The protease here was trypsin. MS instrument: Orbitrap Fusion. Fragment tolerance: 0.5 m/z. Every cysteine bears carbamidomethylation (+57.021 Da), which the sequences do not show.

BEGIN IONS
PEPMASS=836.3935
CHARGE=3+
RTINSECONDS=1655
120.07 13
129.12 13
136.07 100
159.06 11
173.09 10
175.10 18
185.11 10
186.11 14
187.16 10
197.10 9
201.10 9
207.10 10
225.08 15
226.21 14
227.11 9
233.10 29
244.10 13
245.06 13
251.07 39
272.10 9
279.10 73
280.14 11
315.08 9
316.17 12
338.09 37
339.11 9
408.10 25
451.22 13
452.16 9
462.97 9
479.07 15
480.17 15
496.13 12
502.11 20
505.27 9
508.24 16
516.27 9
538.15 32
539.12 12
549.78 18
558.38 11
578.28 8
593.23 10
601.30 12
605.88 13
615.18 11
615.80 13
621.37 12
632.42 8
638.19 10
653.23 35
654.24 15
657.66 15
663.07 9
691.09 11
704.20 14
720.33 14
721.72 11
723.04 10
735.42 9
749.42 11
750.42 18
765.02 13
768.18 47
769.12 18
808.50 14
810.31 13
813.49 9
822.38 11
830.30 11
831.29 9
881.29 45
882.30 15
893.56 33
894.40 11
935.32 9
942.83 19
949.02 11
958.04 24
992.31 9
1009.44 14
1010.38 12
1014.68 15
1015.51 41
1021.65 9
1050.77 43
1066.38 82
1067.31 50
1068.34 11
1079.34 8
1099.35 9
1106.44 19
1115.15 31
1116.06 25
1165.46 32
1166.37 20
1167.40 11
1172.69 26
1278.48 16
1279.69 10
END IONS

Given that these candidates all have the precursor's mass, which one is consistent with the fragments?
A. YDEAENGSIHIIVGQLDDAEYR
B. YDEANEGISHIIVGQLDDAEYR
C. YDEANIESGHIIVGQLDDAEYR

B = YDEANEGISHIIVGQLDDAEYR.

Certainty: almost certain
Fragment matches: 136.07: immonium Y, 175.10: y1, 251.07: a2, 279.10: b2, 338.09: y2, 408.10: b3, 479.07: b4, 505.27: y8 2+, 538.15: y4, 539.12: y4 isotope, 593.23: b5, 615.18: b11 2+, 653.23: y5, 654.24: y5 isotope, 704.20: b6-H2O, 721.72: b13 2+, 765.02: y13 2+, 768.18: y6, 769.12: y6 isotope, 808.50: y14 2+, 881.29: y7, 882.30: y7 isotope, 893.56: y16 2+, 958.04: y17 2+, 992.31: y8-NH3, 1009.44: y8, 1050.77: y19 2+, 1066.38: y9, 1067.31: y9 isotope, 1099.35: b10-NH3, 1115.15: y20 2+, 1165.46: y10, 1166.37: y10 isotope, 1172.69: y21 2+, 1278.48: y11